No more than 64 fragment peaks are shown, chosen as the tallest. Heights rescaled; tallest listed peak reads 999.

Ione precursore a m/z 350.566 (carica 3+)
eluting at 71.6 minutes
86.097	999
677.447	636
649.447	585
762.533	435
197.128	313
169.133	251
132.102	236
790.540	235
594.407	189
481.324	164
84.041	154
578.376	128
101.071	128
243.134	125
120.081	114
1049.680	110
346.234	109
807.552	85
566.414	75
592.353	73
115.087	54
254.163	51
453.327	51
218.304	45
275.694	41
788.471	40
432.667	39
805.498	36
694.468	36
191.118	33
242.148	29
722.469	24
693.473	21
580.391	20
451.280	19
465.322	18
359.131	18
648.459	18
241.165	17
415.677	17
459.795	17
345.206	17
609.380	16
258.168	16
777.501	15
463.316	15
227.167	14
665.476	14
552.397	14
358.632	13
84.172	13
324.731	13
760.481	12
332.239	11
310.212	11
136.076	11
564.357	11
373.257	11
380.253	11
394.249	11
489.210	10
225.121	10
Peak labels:
y1 +L: 132.102
b2 +RP: 254.163
b4 +KV: 481.324
b4^2+: 241.165
b5 +P: 578.376
b6 +V: 677.447
b7 +L: 790.540
b8^2+ +Q: 459.795
y2-H2O: 242.148
y2-NH3: 243.134
b4-H2O: 463.316
b8-NH3^2+: 451.280
a4: 453.327
a6: 649.447
a7: 762.533
precursor: 1049.680
internal VP-CO: 169.133
internal VP: 197.128
internal PVL: 310.212
imm(L/I): 86.097
imm(Q): 101.071
Interpretation: RPKVPVLQL
Confidence: confident, 99%
Chemical formula: C49H88N14O11
Theoretical neutral mass: 1048.6757 Da
Explained intensity: 75%
Bond coverage: 6 of 8
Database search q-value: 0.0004
Protein match: Methionine--tRNA ligase, cytoplasmic (MARS1, P56192)
Position in protein: 45-53
Order taken from the database: R1-P2, K3-V4

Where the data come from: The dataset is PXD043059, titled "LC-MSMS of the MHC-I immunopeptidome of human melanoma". This sample is of Homo sapiens origin. Sample details: extract: MHC class I immunoprecipitated peptides. Digestion enzyme: none used. Which instrument? orbitrap.